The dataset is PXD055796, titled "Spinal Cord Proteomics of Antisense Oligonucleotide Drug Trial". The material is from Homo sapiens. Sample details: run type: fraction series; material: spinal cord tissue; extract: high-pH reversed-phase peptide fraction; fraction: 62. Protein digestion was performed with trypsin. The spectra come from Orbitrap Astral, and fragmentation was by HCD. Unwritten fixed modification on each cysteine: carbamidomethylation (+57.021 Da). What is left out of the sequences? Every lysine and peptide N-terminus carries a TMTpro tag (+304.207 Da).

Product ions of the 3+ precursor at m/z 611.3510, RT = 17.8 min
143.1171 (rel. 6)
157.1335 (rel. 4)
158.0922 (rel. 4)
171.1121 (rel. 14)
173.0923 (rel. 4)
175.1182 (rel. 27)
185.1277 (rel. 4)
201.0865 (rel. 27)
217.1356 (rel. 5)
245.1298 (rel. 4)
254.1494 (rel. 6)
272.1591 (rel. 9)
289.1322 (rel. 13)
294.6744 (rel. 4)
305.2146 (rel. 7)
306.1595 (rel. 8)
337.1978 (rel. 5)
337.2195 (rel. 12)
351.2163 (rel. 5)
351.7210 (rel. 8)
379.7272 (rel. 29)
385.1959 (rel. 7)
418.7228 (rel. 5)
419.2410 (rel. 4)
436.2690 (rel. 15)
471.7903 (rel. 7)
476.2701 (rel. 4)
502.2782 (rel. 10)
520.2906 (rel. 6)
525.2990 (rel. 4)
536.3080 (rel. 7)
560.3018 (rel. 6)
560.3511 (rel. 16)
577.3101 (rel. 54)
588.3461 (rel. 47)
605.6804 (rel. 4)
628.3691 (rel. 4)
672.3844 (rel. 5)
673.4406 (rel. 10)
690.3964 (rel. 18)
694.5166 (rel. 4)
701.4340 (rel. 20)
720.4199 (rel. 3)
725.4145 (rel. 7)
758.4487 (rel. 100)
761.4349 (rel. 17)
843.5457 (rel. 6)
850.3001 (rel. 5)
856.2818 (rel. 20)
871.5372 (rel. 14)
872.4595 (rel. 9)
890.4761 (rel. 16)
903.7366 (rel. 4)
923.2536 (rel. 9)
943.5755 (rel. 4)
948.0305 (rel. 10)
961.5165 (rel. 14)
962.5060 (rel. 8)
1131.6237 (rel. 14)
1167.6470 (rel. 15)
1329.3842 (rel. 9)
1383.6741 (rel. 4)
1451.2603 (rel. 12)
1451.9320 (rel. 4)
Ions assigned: b4 = 758.4487, y5 = 577.3101, b2 = 588.3461, int. AE = 201.0865, y1 = 175.1182, b3 = 701.4340, y6 = 690.3964, y7 = 761.4349, y8 = 890.4761, a2 = 560.3511, y9 = 961.5165, y11 = 1131.6237, b5 = 871.5372, int. IG = 171.1121, y2-NH3 = 289.1322, a3 = 673.4406, y4-H2O = 502.2782, int. LGT = 272.1591, y8-H2O = 872.4595, y2 = 306.1595, intact tag = 305.2146, int. IG-CO = 143.1171, y4 = 520.2906, a5 = 843.5457, int. LGT-H2O = 254.1494, int. LM-CO = 217.1356, y6-H2O = 672.3844, y3 = 419.2410, int. LA = 185.1277, int. LM = 245.1298, y1-NH3 = 158.0922, int. AE-CO = 173.0923, int. LA-CO = 157.1335, p-NH3^3 = 605.6804
Interpretation: PWIGLAEALGTLMR, probability 99%
Monoisotopic mass: 1831.0351 Da
Explained intensity: 69%
Bond coverage: 12 of 13